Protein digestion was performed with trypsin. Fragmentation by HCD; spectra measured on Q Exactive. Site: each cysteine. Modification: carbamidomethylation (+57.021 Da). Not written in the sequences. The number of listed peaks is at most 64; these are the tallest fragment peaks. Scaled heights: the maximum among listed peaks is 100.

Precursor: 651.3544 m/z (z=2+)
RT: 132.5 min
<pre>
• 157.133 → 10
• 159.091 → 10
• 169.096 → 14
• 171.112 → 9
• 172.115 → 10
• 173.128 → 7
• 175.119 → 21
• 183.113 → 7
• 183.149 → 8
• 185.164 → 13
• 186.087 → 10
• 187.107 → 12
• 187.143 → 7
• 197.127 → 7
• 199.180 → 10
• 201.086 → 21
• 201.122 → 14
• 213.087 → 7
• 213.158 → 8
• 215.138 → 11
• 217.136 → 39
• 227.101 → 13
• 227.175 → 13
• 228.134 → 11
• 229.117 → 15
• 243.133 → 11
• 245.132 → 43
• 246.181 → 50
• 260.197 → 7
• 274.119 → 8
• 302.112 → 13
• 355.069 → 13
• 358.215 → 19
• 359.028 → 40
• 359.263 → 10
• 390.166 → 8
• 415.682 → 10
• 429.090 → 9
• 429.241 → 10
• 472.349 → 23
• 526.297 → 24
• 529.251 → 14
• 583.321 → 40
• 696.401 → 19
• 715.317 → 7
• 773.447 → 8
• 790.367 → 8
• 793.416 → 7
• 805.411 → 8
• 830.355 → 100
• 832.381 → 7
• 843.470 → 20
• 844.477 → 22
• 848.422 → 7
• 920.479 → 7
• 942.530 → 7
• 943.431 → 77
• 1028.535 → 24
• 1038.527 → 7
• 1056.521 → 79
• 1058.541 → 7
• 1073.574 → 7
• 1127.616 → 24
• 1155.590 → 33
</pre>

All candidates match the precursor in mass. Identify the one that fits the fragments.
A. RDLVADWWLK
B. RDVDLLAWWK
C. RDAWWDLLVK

Choose C, RDAWWDLLVK. Matched b and y ions per candidate: 2 for A, 1 for B and 10 for C.

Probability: 0.99
Peak identities: 830.355 [b(6)], 1056.521 [b(8)], 943.431 [b(7)], 246.181 [y(2)], 1155.590 [b(9)], 472.349 [y(4)], 529.251 [b(4)], 415.682 [b(6)^2], 359.263 [y(3)], 159.091 [immonium W], 773.447 [y(6)], 1038.527 [b(8)-18]
Likely also present: MILVFLGPPGAGK, charge 2, m/z 650.38; its peaks: 245.132 [b(2)], 358.215 [b(3)], 429.241 [y(5)], 526.297 [y(6)], 583.321 [y(7)], 696.401 [y(8)], 843.470 [y(9)]